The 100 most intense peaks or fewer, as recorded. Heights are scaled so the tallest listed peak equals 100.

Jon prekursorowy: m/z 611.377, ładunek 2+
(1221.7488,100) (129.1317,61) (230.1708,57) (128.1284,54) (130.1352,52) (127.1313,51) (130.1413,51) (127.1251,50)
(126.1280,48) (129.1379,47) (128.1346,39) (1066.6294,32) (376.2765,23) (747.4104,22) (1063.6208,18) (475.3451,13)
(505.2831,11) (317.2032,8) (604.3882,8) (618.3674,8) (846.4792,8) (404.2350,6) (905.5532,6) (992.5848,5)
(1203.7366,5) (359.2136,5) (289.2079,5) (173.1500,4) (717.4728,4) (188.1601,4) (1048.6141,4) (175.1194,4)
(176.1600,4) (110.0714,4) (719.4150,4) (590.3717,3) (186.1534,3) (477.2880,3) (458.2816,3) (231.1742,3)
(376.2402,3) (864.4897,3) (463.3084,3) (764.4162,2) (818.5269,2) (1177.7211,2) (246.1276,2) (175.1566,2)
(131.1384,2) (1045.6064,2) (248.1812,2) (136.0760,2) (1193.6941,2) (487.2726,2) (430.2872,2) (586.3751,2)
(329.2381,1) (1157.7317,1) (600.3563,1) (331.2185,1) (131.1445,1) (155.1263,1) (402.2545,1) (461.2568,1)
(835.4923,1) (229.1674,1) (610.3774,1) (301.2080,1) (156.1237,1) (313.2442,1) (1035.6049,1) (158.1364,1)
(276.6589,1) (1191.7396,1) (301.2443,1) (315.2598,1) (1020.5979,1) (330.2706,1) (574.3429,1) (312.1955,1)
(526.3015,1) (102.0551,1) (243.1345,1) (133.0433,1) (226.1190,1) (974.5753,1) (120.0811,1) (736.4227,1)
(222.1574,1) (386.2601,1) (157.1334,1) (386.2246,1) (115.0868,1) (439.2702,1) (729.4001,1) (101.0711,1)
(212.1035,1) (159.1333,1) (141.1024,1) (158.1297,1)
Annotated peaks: 102.0551 is immonium E; 126.1280 is tag reporter; 127.1251 is tag reporter; 127.1313 is tag reporter; 128.1284 is tag reporter; 128.1346 is tag reporter; 129.1317 is tag reporter; 129.1379 is tag reporter; 130.1352 is tag reporter; 130.1413 is tag reporter; 131.1384 is tag reporter; 131.1445 is tag reporter; 230.1708 is intact tag; 231.1742 is intact tag+i; 289.2079 is a1; 317.2032 is b1; 376.2402 is a2; 376.2765 is y1; 386.2246 is b2-18; 404.2350 is b2; 475.3451 is y2; 477.2880 is a3; 487.2726 is b3-18; 505.2831 is b3; 586.3751 is y3-18; 590.3717 is a4; 600.3563 is b4-18; 604.3882 is y3; 618.3674 is b4; 717.4728 is y4; 719.4150 is a5; 729.4001 is b5-18; 747.4104 is b5; 818.5269 is y5; 846.4792 is b6; 905.5532 is y6; 1221.7488 is precursor
Candidate: [+229.1629]-SSTLEVK[+229.1629] [very high, 99%]
Intensity explained: 83%; Bond coverage: 6 of 6; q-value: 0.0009; From protein: Transcription initiation factor TFIID subunit 12 (TAF12, Q16514); Order not fixed by the main ion series: none

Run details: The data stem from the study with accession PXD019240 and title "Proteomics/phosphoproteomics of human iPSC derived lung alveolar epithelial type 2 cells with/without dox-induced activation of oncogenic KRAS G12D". Species sampled: Homo sapiens. Recorded for this sample: strain: iPSC line with NKX2-1 GFP and SFTPC tdTomato reporters; material: iPSC-derived alveolar epithelial type 2 cells; genotype: doxycycline-inducible KRAS G12D in AAVS1; extract: whole proteome; tmt mix: doxycycline vs vehicle. The enzyme used for digestion was trypsin. Instrument of acquisition: Q Exactive HF-X. Where isotope peaks gave a fragment's charge, it was converted to its singly charged m/z.